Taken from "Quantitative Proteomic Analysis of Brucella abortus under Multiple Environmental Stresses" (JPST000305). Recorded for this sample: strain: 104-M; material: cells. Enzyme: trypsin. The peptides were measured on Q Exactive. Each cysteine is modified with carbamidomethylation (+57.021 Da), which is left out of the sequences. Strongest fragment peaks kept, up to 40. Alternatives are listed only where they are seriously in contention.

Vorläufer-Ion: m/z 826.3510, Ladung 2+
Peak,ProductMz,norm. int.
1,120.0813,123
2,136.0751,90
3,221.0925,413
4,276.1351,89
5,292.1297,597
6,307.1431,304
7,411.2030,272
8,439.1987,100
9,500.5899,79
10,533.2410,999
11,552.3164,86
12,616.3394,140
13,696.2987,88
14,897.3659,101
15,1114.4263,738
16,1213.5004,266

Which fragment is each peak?
- imm. F, 120.0813
- imm. Y, 136.0751
- b_2, 221.0925
- internal GAF, 276.1351
- b_3, 292.1297
- y_2, 307.1431
- a_4, 411.2030
- b_4, 439.1987
- y_4, 533.2410
- y_5, 696.2987
- y_7, 897.3659
- y_9, 1114.4263
- y_10, 1213.5004

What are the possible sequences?
YGAFVGCSNYPECK
Probability: 99%

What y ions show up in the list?
y2, y4, y5, y7, y9 and y10.